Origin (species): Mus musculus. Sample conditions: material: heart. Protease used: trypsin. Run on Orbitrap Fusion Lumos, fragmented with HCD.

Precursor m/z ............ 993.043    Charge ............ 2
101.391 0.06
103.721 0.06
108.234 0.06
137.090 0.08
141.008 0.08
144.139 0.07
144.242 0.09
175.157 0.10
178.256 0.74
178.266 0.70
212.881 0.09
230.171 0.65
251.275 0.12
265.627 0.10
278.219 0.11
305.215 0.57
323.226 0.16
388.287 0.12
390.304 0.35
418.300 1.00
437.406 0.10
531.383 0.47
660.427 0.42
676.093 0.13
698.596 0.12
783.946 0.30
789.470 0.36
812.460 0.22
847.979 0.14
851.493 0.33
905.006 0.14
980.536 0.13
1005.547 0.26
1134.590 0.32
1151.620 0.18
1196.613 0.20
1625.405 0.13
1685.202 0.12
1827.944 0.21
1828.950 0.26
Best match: [TMTpro]-LLEESEEK[TMTpro]GANSA
ID confidence: confident
Modified residues: a TMTpro tag on the N-terminus and a TMTpro tag on K8
Elemental formula: C72[13C]14H143N17[15N]4O31
Protein match: MCG1034862 (Pigbos1, A0A5F8MPY0)
Measured neutral mass: 1984.071 Da
Residues whose order the peaks leave open: S5-E6, S12-A13
Identified fragments:
305.215,intact tag
390.304,a1
418.300,b1
531.383,b2
660.427,b3
783.946,b8++
789.470,b4
812.460,b9++
847.979,b10++
851.493,y6
905.006,b11++
980.536,y7
1005.547,b6
1134.590,b7
1196.613,y9